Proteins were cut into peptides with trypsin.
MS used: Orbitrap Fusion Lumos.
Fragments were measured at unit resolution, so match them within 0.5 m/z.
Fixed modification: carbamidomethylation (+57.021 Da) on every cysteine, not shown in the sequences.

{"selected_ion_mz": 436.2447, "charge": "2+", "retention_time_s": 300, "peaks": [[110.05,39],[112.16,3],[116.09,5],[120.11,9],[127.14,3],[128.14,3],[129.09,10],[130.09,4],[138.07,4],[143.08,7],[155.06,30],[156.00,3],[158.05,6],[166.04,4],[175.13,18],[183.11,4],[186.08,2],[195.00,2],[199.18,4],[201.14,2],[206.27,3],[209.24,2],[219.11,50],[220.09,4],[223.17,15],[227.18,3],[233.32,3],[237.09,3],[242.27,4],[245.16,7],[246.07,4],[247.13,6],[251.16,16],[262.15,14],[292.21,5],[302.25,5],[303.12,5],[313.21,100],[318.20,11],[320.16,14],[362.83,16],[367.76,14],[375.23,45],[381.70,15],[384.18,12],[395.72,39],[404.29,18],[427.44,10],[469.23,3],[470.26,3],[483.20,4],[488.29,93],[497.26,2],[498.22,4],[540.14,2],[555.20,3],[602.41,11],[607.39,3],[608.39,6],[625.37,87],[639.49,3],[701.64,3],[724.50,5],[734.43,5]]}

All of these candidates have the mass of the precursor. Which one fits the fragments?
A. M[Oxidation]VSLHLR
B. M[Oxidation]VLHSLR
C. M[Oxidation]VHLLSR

(C)
A count of matched b and y ions gives 7 for A, 9 for B and 12 for C.

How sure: very strong, 99%
Fragment annotation: H immonium at 110.05; a1 at 120.11; y1-NH3 at 158.05; y1 at 175.13; a2 at 219.11; b2 at 247.13; y2 at 262.15; y5++ at 313.21; y6++ at 362.83; y3 at 375.23; b3 at 384.18; parent-H2O++ at 427.44; a4 at 469.23; y4-H2O at 470.26; y4 at 488.29; b4 at 497.26; y5-H2O at 607.39; y5-NH3 at 608.39; y5 at 625.37; y6 at 724.50